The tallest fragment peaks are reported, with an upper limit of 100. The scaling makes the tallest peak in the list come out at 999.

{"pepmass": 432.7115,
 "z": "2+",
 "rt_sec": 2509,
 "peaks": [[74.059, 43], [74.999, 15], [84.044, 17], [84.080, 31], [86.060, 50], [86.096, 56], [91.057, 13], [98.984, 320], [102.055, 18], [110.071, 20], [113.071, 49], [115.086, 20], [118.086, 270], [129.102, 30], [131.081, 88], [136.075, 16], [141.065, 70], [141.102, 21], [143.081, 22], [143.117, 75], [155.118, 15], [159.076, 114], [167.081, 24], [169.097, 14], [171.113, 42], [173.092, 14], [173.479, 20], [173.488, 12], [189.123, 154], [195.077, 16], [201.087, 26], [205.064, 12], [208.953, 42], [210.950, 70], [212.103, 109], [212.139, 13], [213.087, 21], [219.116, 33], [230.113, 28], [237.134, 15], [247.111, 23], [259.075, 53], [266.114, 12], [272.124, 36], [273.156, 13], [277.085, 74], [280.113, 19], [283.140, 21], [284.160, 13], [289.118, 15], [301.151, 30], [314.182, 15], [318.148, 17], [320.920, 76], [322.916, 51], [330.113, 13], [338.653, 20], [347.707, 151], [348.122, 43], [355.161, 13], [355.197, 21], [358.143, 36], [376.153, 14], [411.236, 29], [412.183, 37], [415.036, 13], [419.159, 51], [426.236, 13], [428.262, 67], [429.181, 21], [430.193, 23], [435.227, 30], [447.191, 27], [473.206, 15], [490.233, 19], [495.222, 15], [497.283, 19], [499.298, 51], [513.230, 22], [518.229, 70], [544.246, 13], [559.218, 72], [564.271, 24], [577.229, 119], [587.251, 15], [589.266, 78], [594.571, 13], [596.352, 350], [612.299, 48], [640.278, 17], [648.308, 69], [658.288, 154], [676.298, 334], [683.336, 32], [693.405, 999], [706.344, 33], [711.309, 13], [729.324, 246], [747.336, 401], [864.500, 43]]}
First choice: GTAAEM[Oxidation]VAV
Match probability: 99%
Modifications: oxidation on M6
Elemental formula: C35H61N9O14S
Calculated monoisotopic mass: 863.4059 Da
Precursor mass error: +3.0 ppm
Matched intensity: 44%
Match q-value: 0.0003
Source protein: Sec1 family domain-containing protein 1 (SCFD1, Q8WVM8)
Position in protein: 215-223
Taxon: Homo sapiens
Order not shown by the fragments: G1-T2
Assignments: 747.336 is b8, 676.298 is b7, 118.086 is y1, 729.324 is b8-H2O, 189.123 is y2, 658.288 is b7-H2O, 577.229 is b6, 159.076 is b2, 212.103 is b3-H2O, 131.081 is a2, 559.218 is b6-H2O, 141.065 is b2-H2O, 419.159 is int AAEM[Oxidation], 612.299 is b7-CH4SO, 74.059 is imm(T), 348.122 is int AEM[Oxidation], 171.113 is y2-H2O, 412.183 is b5-H2O, 358.143 is int EM[Oxidation]V-H2O, 272.124 is int AAE, 706.344 is y7, 683.336 is b8-CH4SO, 435.227 is y4, 301.151 is b4, 230.113 is b3, 447.191 is int AEM[Oxidation]V, 564.271 is y5, 430.193 is b5, 513.230 is b6-CH4SO, 283.140 is b4-H2O, 102.055 is imm(E), 84.044 is imm(E-H2O), 318.148 is int M[Oxidation]VA, 376.153 is int EM[Oxidation]V, 330.113 is int AEM[Oxidation]-H2O, 273.156 is a4

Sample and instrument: In terms of species, the sample is from Homo sapiens. Experimental condition: run type: fraction series; strain: SK-N-MC expressing HLA-A*02:01; material: cells; health: Ewing sarcoma; treatment: untreated; extract: HLA class I peptides (bb7.2 immunoprecipitation); fraction: 6. Undigested sample; no protease applied. Measured on Orbitrap Fusion.